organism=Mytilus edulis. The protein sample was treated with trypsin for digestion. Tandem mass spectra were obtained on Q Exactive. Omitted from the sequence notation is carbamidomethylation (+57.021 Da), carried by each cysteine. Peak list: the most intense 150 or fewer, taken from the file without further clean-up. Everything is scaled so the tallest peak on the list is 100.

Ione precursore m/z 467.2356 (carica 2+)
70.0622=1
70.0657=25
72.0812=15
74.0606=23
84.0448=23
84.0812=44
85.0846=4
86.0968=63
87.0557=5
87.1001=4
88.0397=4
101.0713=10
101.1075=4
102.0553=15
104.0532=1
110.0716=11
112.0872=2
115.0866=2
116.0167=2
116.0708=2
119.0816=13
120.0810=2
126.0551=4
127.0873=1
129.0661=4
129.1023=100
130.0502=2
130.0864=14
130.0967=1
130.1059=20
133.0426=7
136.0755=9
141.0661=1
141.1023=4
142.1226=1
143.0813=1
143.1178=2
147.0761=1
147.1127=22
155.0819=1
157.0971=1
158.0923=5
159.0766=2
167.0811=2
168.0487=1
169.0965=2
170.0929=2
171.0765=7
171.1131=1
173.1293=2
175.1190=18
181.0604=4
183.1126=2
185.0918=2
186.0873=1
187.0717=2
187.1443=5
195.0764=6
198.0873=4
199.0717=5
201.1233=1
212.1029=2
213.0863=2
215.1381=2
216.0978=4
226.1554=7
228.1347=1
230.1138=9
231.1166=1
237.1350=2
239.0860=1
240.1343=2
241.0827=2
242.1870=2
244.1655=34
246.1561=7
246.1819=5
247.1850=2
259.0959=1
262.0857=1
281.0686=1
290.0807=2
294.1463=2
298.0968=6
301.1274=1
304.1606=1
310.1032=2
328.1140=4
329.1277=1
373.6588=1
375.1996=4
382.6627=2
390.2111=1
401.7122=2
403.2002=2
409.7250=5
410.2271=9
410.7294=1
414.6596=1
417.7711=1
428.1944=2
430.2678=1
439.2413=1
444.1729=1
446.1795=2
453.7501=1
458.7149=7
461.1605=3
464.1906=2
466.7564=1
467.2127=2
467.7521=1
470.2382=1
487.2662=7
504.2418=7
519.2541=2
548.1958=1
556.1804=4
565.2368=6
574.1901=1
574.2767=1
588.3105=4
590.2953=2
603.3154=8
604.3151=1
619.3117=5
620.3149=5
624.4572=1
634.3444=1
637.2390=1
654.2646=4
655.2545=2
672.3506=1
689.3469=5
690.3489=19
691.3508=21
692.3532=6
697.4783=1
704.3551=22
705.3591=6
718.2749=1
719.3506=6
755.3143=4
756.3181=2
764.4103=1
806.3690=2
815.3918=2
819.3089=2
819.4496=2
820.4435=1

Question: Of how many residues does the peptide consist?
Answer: 8 residues long.

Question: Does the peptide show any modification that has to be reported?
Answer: Modifications to report: none.

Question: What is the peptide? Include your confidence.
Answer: TQTVEEAR
Confidence: very strong, 99%

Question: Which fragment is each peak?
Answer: 72.0812: imm(V) | 74.0606: a1 | 84.0448: imm(E-H2O) | 101.0713: imm(Q) | 102.0553: imm(E) | 112.0872: imm(R-NH3) | 158.0923: y1-NH3 | 175.1190: y1 | 212.1029: b2-H2O | 213.0863: b2-NH3 | 230.1138: b2 | 231.1166: b2 M+1 | 246.1561: y2 | 375.1996: y3 | 504.2418: y4 | 603.3154: y5 | 604.3151: y5 M+1 | 704.3551: y6 | 705.3591: y6 M+1 | 815.3918: y7-NH3

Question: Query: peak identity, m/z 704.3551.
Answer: The ion observed at m/z 704.3551 is y6. It represents the last 6 residues (TVEEAR), charge 1+.